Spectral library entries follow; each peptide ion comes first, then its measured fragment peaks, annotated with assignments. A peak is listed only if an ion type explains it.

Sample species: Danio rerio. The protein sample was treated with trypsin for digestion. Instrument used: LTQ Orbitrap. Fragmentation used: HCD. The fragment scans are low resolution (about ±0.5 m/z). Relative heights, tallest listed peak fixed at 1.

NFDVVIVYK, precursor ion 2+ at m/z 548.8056
120.2/0.19 = imm F
129.1/0.15 = y1-H2O
130.2/0.17 = y1-NH3
147.1/0.24 = y1
234.2/1.00 = a2
262.1/0.27 = b2
310.2/0.35 = y2
359.2/0.12 = b3-H2O
377.1/0.11 = b3
409.2/0.23 = y3
522.4/0.19 = y4
621.4/0.38 = y5
622.4/0.09 = y5 isotope
720.5/0.34 = y6
721.4/0.11 = y6 isotope
835.4/0.68 = y7
836.5/0.35 = y7 isotope
982.7/0.03 = y8
Conf.: 99%

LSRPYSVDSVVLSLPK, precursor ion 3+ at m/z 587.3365
173.1/0.11 = a2
244.2/1.00 = y2
357.3/0.21 = y3 or b3
470.3/0.07 = y9-H2O^2+
557.3/0.32 = y5
617.4/0.10 = b5
656.4/0.40 = y6
657.4/0.14 = y6 isotope
686.4/0.12 = b6-H2O
704.4/0.25 = b6
775.4/0.13 = a7
803.5/0.04 = b7
824.0/0.06 = y15^2+
918.6/0.25 = b8
987.5/0.21 = b9-H2O
1005.5/0.14 = b9
1006.4/0.05 = b9 isotope
1076.6/0.05 = a10
1203.8/0.08 = b11
Conf.: 99%

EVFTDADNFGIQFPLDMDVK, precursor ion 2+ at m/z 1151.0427
130.1/0.26 = y1-NH3
201.1/0.40 = a2
229.1/0.67 = b2
246.2/0.49 = y2
358.2/0.38 = b3-H2O
361.2/0.19 = y3
459.1/0.18 = b4-H2O
492.2/0.41 = y4
607.3/0.48 = y5
761.3/0.09 = b7-NH3
762.3/0.13 = y13^2+
799.4/0.12 = y7-H2O
817.4/1.00 = y7
818.4/0.31 = y7 isotope
964.4/0.24 = y8
1074.5/0.13 = y9-H2O
1075.5/0.43 = y9-NH3
1079.4/0.08 = b10-NH3
1092.5/0.11 = y9
1262.7/0.34 = y11
Conf.: 99%

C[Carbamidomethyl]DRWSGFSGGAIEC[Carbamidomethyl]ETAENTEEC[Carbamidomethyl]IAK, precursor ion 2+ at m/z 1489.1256
129.1/0.40 = y1-H2O
133.0/0.19 = a1
147.1/0.46 = y1
218.0/0.95 = y2
331.1/0.38 = y3
491.3/0.78 = y4
618.2/0.17 = b4
620.3/0.77 = y5
705.3/0.41 = b5
749.5/0.22 = y6
762.4/0.34 = b6
833.5/0.20 = y14-H2O^2+ or y7-NH3
850.4/0.21 = y7
909.4/0.43 = b7
978.5/0.17 = b8-H2O
996.4/0.29 = b8
997.5/0.24 = b8 isotope
1082.6/0.18 = a10
1093.5/0.20 = y9
1110.5/0.38 = b10
1164.5/0.24 = y10
1181.5/0.67 = b11
1182.6/0.40 = b11 isotope
1265.7/0.18 = y11
1294.6/0.41 = b12
1423.7/1.00 = b13
1424.7/0.44 = b13 isotope
Conf.: 99%

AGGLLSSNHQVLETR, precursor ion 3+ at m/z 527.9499
129.0/0.54 = b2
175.1/0.83 = y1
186.0/0.57 = b3
276.2/0.94 = y2
281.1/0.23 = b4-H2O
405.1/0.30 = y3
441.5/0.83 = y7^2+
518.2/1.00 = y4
585.9/0.70 = y10^2+
617.2/0.67 = y5
618.2/0.19 = y5 isotope
642.6/0.25 = y11^2+
727.7/0.22 = y13^2+
745.6/0.77 = y6
746.8/0.32 = y6 isotope
882.7/0.73 = y7
1083.6/0.25 = y9
1170.8/0.15 = y10
Conf.: 99%